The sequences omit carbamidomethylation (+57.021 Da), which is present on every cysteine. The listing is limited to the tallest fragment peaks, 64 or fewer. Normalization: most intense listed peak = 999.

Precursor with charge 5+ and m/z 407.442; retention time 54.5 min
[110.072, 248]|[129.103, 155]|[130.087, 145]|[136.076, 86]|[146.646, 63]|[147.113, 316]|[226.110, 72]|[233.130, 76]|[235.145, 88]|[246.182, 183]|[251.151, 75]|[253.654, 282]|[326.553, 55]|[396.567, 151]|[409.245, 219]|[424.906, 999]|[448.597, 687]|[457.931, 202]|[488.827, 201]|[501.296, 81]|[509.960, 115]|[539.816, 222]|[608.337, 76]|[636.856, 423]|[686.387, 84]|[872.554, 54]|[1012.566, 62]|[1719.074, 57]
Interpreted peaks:
  147.113 y1 +K
  246.182 y2 +V
  409.245 y3 +Y
  253.654 y4 2+ +P
  251.151 b2 +HL
  539.816 b9 2+
  608.337 b10 2+ +H
  636.856 b11 2+ +G
  424.906 b11 3+
  686.387 b12 2+ +V
  457.931 b12 3+
  509.960 b14 3+ +VG
  129.103 y1-H2O
  130.087 y1-NH3
  110.072 immonium H
  136.076 immonium Y
Peptide: HLKIRIDAMHGVVGPYVK, probability 0.90
Modifications: none; Theoretical neutral mass: 2032.1404 Da; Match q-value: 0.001; Neutral mass: 2032.174 Da; Residues whose order the peaks leave open: H1-L2, K3-M9, V13-G14

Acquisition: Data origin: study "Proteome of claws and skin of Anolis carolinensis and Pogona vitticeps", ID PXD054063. The study's record names Anolis carolinensis and Pogona vitticeps. The sample: material: back skin. Proteolytic enzyme: trypsin. Acquisition details: instrument Orbitrap Exploris 480, fragmentation HCD.